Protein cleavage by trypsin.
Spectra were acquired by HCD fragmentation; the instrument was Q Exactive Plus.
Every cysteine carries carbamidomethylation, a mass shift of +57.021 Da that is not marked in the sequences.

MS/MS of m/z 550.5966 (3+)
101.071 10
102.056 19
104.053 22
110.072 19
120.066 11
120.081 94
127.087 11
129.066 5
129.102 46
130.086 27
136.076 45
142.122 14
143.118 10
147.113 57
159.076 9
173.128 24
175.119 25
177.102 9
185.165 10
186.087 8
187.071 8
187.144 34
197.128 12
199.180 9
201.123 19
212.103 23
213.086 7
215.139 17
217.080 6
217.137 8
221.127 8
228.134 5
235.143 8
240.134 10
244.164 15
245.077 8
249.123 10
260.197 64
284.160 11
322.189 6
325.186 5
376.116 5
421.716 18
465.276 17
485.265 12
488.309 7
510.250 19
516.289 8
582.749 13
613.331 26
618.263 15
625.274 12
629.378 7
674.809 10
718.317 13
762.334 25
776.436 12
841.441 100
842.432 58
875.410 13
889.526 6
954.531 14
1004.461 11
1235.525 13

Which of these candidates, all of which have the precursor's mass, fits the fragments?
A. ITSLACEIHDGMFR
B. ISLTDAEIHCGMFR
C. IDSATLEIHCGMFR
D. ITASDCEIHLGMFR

A, i.e. ITSLACEIHDGMFR. Compare the matched b and y ions: 13 for A, 6 for B, 3 for C and 5 for D.

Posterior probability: 99%
Annotated peaks:
* 102.056 = imm E
* 104.053 = imm M
* 110.072 = imm H
* 120.081 = imm F
* 175.119 = y1+
* 187.144 = a2+
* 197.128 = b2-H2O+
* 215.139 = b2+
* 284.160 = b3-H2O+
* 322.189 = y2+
* 510.250 = y4+
* 582.749 = y9++
* 618.263 = y10++
* 625.274 = y5+
* 674.809 = y11++
* 718.317 = y12++
* 762.334 = y6+
* 875.410 = y7+
* 1004.461 = y8+
* 1235.525 = y10+